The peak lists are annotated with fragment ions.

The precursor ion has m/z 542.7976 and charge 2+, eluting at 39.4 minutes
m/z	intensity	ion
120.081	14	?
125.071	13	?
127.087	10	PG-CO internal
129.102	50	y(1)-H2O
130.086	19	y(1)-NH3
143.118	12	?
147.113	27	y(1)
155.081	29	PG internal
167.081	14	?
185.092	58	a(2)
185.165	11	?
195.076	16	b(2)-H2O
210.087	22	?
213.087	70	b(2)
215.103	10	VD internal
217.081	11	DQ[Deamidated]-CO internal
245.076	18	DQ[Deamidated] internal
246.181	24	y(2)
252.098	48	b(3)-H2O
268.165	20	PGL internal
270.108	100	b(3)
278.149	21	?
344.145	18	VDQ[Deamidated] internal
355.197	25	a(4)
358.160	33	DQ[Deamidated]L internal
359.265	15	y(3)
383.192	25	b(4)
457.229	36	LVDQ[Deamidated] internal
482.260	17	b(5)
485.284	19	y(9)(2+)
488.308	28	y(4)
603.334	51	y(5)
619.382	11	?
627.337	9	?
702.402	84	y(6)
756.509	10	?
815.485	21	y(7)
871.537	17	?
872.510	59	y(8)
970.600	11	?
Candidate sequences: {"DPGLVDQ[Deamidated]LVK": 0.99}
Modifications: deamidation on Q7
Molecular formula: C48H81N11O17
Theoretical neutral mass: 1083.5812 Da
Mass error: -0.5 ppm
Bond coverage: 9 of 9
Source protein: Serine--tRNA ligase, cytoplasmic (SARS1, P49591)

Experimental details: Taxon: Homo sapiens. Protein cleavage by trypsin. Fragmentation type: HCD.